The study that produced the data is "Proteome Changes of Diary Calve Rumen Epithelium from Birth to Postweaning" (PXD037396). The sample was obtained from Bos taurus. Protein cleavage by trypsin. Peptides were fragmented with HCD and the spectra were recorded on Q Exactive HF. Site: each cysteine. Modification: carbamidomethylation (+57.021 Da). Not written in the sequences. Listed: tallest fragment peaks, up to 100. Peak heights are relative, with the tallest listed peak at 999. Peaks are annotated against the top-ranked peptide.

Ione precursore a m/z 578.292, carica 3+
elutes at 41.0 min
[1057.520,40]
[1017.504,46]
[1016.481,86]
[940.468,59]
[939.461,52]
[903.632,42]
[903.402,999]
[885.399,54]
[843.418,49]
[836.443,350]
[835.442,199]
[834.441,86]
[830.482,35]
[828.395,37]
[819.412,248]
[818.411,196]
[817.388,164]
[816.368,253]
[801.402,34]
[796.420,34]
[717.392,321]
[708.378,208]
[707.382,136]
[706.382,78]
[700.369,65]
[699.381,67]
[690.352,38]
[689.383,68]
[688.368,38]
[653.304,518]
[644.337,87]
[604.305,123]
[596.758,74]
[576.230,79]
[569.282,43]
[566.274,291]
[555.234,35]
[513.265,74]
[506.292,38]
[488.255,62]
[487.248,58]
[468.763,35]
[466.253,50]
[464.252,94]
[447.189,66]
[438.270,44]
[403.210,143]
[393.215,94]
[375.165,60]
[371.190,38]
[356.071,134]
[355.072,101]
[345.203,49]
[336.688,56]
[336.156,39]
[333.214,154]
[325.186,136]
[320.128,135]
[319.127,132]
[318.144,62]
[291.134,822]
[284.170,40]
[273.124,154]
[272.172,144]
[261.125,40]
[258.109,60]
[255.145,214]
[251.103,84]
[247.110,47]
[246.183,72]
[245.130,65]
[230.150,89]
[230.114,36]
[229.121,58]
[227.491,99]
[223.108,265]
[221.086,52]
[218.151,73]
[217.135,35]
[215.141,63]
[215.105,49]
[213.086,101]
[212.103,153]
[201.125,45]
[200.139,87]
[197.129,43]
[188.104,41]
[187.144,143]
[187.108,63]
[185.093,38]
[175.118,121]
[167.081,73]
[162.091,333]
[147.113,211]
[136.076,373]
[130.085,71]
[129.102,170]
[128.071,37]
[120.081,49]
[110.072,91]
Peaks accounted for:
m/z 903.402: y7
m/z 653.304: y5
m/z 136.076: Y immonium
m/z 717.392: b6
m/z 566.274: y4
m/z 816.368: y6
m/z 255.145: y2-NH3
m/z 272.172: y2
m/z 403.210: y3
m/z 325.186: int. PNL
m/z 604.305: b5
m/z 175.118: y1
m/z 393.215: b3
m/z 230.150: b2
m/z 1016.481: y8
m/z 699.381: b6-H2O
m/z 700.369: b6-NH3
m/z 375.165: int. YPN
m/z 885.399: y7-H2O
m/z 438.270: int. PNLI
m/z 188.104: b3-H2O^2
m/z 688.368: int. PNLISY
m/z 830.482: b7
Shortlist:
1) TKYPNLISYSYMPR, probability 0.99
Mods: none; Calculated monoisotopic mass: 1731.8654 Da; Explained intensity: 36%; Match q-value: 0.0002; Taxon: Bos taurus; Precursor neutral mass: 1731.854 Da; Residues whose order the peaks leave open: T1-K2, P4-N5